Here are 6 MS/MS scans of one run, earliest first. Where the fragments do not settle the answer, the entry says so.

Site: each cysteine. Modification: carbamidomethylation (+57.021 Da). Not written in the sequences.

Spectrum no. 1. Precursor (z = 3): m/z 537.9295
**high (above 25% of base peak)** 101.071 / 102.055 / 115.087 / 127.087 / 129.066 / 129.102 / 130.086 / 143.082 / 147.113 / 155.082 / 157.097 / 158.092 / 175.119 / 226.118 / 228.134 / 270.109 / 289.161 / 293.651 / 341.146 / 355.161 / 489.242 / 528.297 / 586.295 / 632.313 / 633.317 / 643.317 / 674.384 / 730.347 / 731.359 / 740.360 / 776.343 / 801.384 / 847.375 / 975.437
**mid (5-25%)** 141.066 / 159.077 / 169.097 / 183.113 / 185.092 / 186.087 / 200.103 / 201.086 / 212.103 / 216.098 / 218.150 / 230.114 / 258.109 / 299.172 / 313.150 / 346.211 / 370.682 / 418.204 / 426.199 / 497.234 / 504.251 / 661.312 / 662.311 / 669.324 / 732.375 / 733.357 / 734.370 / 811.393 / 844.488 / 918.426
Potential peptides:
- AADKPQQ(+0.98)AASGPAENR (0.55)
- AADKPQ(+0.98)QAASGPAENR (0.40)
Too few site-determining ions to place the modification firmly.
Taxon: Chlorella vulgaris
Ion assignments under the best match:
  586.295 y5
  730.347 y7
  115.087 a2
  143.082 b2
  643.317 y6
  293.651 y5²⁺
  489.242 y4
  101.071 imm Q
  740.360 b7
  226.118 int. GPA
  801.384 y8
  158.092 y1-NH3
  175.119 y1
  289.161 y2
  355.161 int. PQQ(+0.98)
  102.055 imm E
  230.114 a3
  811.393 b8
  418.204 y3
  669.324 y13-NH3²⁺
  426.199 int. PQQ(+0.98)A
  313.150 int. ASGP
  497.234 int. PQQ(+0.98)AA
  370.682 b7²⁺
  258.109 b3
  662.311 b14²⁺
  185.092 b4-NH3²⁺
  216.098 int. ASG

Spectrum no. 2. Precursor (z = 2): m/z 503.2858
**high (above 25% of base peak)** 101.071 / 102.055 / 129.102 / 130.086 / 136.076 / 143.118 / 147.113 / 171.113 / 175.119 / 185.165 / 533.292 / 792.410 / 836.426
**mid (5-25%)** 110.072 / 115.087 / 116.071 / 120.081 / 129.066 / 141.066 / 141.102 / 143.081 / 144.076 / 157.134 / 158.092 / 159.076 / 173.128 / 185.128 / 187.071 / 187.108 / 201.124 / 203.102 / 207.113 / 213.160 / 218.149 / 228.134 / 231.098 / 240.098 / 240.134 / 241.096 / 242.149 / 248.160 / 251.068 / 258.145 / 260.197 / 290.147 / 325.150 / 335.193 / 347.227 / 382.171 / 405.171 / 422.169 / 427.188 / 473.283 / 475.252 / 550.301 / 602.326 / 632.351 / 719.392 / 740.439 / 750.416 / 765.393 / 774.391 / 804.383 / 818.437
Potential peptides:
- VLGTGELTSK with an M+1 precursor (0.35)
Ion assignments:
  129.102 y1-H2O
  185.165 a2
  147.113 y1
  792.410 y8
  130.086 y1-NH3
  102.055 imm E
  335.193 y3
  213.160 b2
  774.391 y8-H2O

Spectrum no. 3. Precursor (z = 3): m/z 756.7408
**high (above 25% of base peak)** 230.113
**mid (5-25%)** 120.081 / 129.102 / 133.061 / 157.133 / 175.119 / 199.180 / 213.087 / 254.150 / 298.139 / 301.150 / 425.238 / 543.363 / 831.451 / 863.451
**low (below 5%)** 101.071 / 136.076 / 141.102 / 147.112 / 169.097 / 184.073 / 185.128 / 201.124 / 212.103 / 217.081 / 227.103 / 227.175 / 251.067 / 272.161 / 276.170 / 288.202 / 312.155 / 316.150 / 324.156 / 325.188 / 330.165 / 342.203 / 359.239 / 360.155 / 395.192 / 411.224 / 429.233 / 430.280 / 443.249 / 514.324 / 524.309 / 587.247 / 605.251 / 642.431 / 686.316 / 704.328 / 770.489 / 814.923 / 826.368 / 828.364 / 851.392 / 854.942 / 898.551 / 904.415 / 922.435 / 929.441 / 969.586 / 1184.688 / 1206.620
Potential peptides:
- LLDTVPPEAM(+15.99)SQAQQVIAAIR with an M+1 precursor (0.98)
Mods: oxidation on M10; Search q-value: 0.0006; Taxon: Chlorella vulgaris
Ion assignments:
  863.451 y16²⁺
  831.451 y16-CH4SO²⁺
  199.180 a2
  425.238 b4-H2O
  543.363 y5
  175.119 y1
  298.139 int. PEA
  227.175 b2
  969.586 y9
  642.431 y6
  430.280 y4
  312.155 int. LDT-H2O
  770.489 y7
  342.203 b3
  443.249 b4
  429.233 int. LDTV
  524.309 b5-H2O
  854.942 y16-NH3²⁺
  898.551 y8
  324.156 int. PPE
  395.192 int. PPEA
  316.150 int. DTV
  101.071 imm Q
  359.239 y3
  288.202 y2
  1184.688 y11
  330.165 int. LDT
  814.923 y15²⁺

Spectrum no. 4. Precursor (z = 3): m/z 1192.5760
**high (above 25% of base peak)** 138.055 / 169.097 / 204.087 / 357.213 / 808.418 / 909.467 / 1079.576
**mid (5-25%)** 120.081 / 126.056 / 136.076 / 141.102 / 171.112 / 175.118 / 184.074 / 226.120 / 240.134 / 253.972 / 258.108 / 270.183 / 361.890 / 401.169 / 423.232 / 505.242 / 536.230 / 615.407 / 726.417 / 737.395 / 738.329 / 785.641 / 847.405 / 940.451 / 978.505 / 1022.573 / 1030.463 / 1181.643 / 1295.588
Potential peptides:
- AVVLDGLM(+15.99)YVFGGESDVNGPNDETGLTATNVFTR with an M+1 precursor (0.75)
- AVVLDGLM(+15.99)YVFGGESDVN(+0.98)GPNDETGLTATNVFTR (0.10)
- AVVLDGLM(+15.99)YVFGGESDVNGPN(+0.98)DETGLTATNVFTR (0.05)
A deamidated peptide is hard to tell from a heavier isotope of the unmodified one.
Taxon: Chlorella vulgaris
Ion assignments under the best match:
  1079.576 y10
  808.418 y7
  909.467 y8
  120.081 imm F
  136.076 imm Y
  423.232 y3
  978.505 b9
  1022.573 y9
  171.112 b2
  175.118 y1
  737.395 y6
  270.183 b3

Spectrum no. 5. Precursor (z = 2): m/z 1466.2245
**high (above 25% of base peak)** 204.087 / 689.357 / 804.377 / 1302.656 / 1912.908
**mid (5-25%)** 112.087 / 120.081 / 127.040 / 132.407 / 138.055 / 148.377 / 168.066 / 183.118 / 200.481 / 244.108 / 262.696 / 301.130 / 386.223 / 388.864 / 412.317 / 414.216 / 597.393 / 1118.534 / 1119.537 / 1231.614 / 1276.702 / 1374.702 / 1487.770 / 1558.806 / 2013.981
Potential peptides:
- GWGIVEFETPEEALAAINSLN(+0.98)GTELGGR (0.90)
Mods: deamidation on N21; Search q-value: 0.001; Taxon: Chlorella vulgaris
Ion assignments:
  689.357 y7
  804.377 y8
  1302.656 y13
  1119.537 y11 M+1
  244.108 b2
  1118.534 y11
  301.130 b3
  2013.981 y20
  1231.614 y12
  414.216 b4
  120.081 imm F
  112.087 imm R-NH3

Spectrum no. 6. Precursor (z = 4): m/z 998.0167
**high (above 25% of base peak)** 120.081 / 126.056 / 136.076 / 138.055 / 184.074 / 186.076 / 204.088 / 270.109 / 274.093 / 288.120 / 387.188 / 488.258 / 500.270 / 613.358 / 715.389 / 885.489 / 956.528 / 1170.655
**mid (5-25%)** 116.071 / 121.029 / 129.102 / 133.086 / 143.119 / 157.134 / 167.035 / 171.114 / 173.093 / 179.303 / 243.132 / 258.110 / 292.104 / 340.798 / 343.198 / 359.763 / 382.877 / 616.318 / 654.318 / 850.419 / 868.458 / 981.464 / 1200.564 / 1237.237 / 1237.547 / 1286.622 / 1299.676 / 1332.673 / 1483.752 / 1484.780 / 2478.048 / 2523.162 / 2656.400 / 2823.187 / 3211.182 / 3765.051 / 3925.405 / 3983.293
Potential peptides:
- DTAVLLDQTDQVETAIDYATGALVNAQTLAGIVQGQQR with an M+2 precursor (0.60)
- DTAVLLDQTDQVETAIDYATGALVN(+0.98)AQTLAGIVQGQQR with an M+1 precursor (0.25)
A deamidated peptide is hard to tell from a heavier isotope of the unmodified one.
Taxon: Chlorella vulgaris
Ion assignments under the best match:
  885.489 y8
  715.389 y6
  956.528 y9
  270.109 b3-H2O
  387.188 b4
  288.120 b3
  488.258 y4
  1170.655 y11
  500.270 b5
  136.076 imm Y
  613.358 b6
  616.318 y5
  1200.564 b11
  868.458 y8-NH3
  343.198 int. QTL

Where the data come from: The sample originates from Chlorella vulgaris. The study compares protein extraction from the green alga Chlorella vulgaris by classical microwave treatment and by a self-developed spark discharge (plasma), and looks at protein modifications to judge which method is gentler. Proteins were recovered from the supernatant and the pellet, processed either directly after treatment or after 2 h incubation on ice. The sample: material: whole cells; treatment: spark discharge; extract: pellet; time: directly processed. Digestion of the proteins employed trypsin. Spectra from Q Exactive, fragmentation method HCD.